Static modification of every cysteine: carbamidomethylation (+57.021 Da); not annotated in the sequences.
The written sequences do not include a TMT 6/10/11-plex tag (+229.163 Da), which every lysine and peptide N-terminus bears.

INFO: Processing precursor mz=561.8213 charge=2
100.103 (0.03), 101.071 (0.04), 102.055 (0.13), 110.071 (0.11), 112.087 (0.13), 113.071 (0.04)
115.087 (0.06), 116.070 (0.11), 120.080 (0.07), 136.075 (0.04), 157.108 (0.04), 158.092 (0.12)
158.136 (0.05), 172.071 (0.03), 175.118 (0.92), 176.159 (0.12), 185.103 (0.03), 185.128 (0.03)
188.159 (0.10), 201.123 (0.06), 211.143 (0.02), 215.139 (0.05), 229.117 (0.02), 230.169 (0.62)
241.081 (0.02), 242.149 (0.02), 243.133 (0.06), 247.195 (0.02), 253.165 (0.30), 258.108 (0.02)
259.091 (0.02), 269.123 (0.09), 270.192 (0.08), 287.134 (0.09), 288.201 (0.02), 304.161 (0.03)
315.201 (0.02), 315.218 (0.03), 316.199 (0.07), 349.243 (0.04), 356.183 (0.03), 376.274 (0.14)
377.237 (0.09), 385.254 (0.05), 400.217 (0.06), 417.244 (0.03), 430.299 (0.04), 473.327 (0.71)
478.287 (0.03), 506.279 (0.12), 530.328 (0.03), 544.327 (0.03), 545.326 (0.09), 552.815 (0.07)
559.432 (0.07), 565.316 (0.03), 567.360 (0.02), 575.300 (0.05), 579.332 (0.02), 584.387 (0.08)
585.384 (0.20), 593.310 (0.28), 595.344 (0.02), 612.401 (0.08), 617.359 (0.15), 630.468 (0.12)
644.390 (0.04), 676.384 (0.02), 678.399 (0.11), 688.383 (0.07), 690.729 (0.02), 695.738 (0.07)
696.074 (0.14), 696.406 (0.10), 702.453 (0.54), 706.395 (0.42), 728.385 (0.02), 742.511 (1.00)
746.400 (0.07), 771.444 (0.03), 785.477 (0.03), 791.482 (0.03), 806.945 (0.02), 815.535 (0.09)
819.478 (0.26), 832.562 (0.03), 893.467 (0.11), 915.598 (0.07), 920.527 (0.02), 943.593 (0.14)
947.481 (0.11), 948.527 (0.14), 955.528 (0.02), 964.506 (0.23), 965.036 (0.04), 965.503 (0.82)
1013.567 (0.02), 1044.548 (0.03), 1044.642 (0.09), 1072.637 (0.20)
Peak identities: 175.118 is y1 +R, 304.161 is y2 +E, 417.244 is y3 +L, 530.328 is y4 +L, 617.359 is y5 +S, 746.400 is y6 +E, 377.237 is b1 +F, 506.279 is b2 +E, 593.310 is b3 +S, 706.395 is b4 +L, 819.478 is b5 +L, 948.527 is b6 +E, 157.108 is y1-H2O, 158.092 is y1-NH3, 287.134 is y2-NH3, 400.217 is y3-NH3, 728.385 is y6-H2O, 575.300 is b3-H2O, 688.383 is b4-H2O, 349.243 is a1, 478.287 is a2, 565.316 is a3, 678.399 is a4, 791.482 is a5, 920.527 is a6, 552.815 is precursor-H2O++, 102.055 is imm. E, 112.087 is imm. R-NH3, 120.080 is imm. F, 230.169 is cleaved tag
Peptide call: FESLLER
Estimated confidence: high
Competing matches: -
Precursor error: -0.3 ppm | Explained intensity: 36% | Bonds covered: 6 of 6 | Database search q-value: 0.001 | Precursor neutral mass: 1121.628 Da | Order taken from the database: none

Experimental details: The sample is from Nematostella vectensis. Experimental condition: material: decellularized mesoglea (extracellular matrix). The peptides result from digestion with trypsin. Note that the instrument was Q Exactive.